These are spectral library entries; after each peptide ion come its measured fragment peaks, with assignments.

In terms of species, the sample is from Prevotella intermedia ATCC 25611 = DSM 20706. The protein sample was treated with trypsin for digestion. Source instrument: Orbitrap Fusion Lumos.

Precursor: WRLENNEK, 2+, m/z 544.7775
84.081 32 imm K-NH3
86.097 47 imm L/I
102.055 23 imm E
110.072 51
129.103 100 y(1)-H2O
130.087 37 y(1)-NH3
136.076 16
147.114 44 y(1)
159.093 11 imm W
175.120 43
185.166 21
232.142 9
240.136 14
258.147 22 y(2)-H2O
276.157 9 y(2)
379.211 12
387.210 41
394.246 9
449.231 9
472.281 13
474.287 8
487.267 8
491.271 21
508.256 21
523.293 19
535.776 28 precursor-H2O^2
536.273 39 precursor-NH3^2
585.318 9 b(4)
602.333 16
636.351 36
659.390 20
699.364 20 b(5)
730.392 14
773.412 26
813.407 28 b(6)
831.439 27
876.442 18
914.456 19 a(7)
915.470 12
942.450 29 b(7)
Certainty: 0.98

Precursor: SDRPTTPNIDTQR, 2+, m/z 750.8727
110.071 8
112.087 10 imm R-NH3
129.102 19
145.560 7
147.113 13
158.093 7 y(1)-NH3
175.118 32 y(1)
178.245 12
200.250 7
203.066 11 b(2)
210.292 7
216.302 6
220.503 7
359.167 38 b(3)
360.166 8
391.638 7
395.514 7
404.225 100 y(3)
426.173 13
454.168 10
519.094 9
618.787 11
640.841 9 y(11)-H2O^2
641.332 14 y(11)-NH3^2
649.843 89 y(11)^2
728.860 38
735.870 15
741.872 22 precursor-H2O^2
742.361 15 precursor-NH3^2
753.659 8
843.429 40 y(7)
893.449 8
944.477 9 y(8)
954.494 13 a(9)
982.492 12 b(9)
1097.521 72 b(10)
1110.492 9
1142.578 80 y(10)
1198.565 14 b(11)
1327.615 8
Certainty: 0.99

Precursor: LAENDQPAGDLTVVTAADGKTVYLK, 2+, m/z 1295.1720
129.102 20 y(1)-H2O
136.076 21 imm Y
147.113 28 y(1)
175.118 21
178.243 36
185.128 26 b(2)
197.128 23 int(LT-H2O)
215.140 28 int(LT)
226.119 21 int(QP)
341.109 36
341.146 44 int(DQP)
354.178 41 int(QPAG)
358.135 20 int(NDQ)
423.261 41 y(3)
480.281 23
489.248 21
537.269 26
543.242 30 b(5)
555.278 21 int(PAGDLT)
623.378 28 y(5)
753.414 21
808.493 100 y(7)
898.445 30
905.509 23 y(8)-H2O
923.520 80 y(8)
960.526 26
994.556 33 y(9)
1057.483 26
1065.593 31 y(10)
1106.014 33
1138.009 35
1166.640 72 y(11)
1265.708 46 y(12)
1285.613 26
1364.777 30 y(13)
1465.830 22 y(14)
1466.844 23 y(14) iso1
1578.909 24 y(15)
1750.957 26 y(17)
1919.045 55 y(19)
Certainty: 0.99